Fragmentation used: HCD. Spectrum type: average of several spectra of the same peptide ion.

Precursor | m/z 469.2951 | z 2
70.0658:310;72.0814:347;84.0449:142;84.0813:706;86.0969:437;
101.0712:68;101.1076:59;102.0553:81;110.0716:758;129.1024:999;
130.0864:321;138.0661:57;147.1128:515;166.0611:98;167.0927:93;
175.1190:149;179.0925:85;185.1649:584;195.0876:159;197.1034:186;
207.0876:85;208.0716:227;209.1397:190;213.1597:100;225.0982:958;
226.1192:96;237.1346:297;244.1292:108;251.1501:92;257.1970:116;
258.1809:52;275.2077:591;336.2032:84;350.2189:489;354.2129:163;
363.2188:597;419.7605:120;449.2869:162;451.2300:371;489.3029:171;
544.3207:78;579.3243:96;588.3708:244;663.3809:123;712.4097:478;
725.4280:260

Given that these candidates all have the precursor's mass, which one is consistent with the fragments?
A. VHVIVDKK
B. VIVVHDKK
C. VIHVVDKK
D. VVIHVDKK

C = VIHVVDKK.

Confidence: 99%
Marked peaks: y1 (147.11), y2 (275.21), y4 (489.30), y5 (588.37), y6 (725.43), y6^2 (363.22), y7^2 (419.76), b2 (213.16), b3 (350.22), b4 (449.29), b6 (663.38), y1-H2O (129.10), y1-NH3 (130.09), y2-H2O (257.20), y2-NH3 (258.18), y6-H2O^2 (354.21), a2 (185.16), int. HV-CO (209.14), int. HV (237.13), int. DK (244.13), int. IH (251.15), int. HVV (336.20), int. HVVD (451.23), Imm-V (72.08), Imm-K-NH3 (84.08), Imm-L/I (86.10), Imm-K (101.11), Imm-H (110.07)